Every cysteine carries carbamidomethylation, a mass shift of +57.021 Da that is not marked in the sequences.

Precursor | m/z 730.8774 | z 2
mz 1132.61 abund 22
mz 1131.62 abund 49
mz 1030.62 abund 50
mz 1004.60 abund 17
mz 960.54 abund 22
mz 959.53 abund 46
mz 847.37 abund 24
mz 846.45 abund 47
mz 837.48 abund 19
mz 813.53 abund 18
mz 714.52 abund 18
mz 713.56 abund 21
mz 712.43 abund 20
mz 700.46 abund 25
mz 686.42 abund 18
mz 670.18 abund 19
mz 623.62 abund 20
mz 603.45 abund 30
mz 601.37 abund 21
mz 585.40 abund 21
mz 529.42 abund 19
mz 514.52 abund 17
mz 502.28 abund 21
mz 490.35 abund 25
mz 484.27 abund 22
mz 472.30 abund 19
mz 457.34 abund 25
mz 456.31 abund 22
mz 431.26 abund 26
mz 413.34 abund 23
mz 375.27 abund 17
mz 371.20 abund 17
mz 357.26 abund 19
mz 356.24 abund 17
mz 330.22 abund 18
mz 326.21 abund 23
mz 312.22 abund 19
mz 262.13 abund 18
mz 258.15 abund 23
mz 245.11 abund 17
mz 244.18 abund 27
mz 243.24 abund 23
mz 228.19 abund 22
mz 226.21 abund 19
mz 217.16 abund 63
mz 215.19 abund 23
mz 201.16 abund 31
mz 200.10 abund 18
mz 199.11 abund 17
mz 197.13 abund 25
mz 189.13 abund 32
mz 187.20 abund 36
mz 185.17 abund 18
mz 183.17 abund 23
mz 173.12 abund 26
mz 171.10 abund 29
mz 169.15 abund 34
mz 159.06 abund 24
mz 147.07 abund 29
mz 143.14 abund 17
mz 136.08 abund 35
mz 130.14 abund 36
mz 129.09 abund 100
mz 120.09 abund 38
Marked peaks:
147.07: y1
262.13: y2
375.27: y3
490.35: y4
603.45: y5
846.45: y7
959.53: y8
1030.62: y9
1131.62: y10
217.16: b2
330.22: b3
431.26: b4
502.28: b5
129.09: y1-H2O
244.18: y2-H2O
357.26: y3-H2O
472.30: y4-H2O
585.40: y5-H2O
199.11: b2-H2O
312.22: b3-H2O
413.34: b4-H2O
484.27: b5-H2O
712.43: b7-NH3
189.13: a2
847.37: y7 isotope
960.54: y8 isotope
1132.61: y10 isotope
Putative IDs:
  TDLTAINELDLDK (0.99)
PTMs: none
Formula: C62H105N15O25
Theoretical neutral mass: 1459.7406 Da
Bonds covered: 10 of 12
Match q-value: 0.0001
Observed mass: 1459.740 Da

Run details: Organism: Exaiptasia diaphana. Experimental condition: material: host tissue fraction (symbionts removed). Protease used: trypsin. Data were collected with HCD fragmentation on Orbitrap Fusion Lumos. The fragment scans are low resolution (about ±0.5 m/z).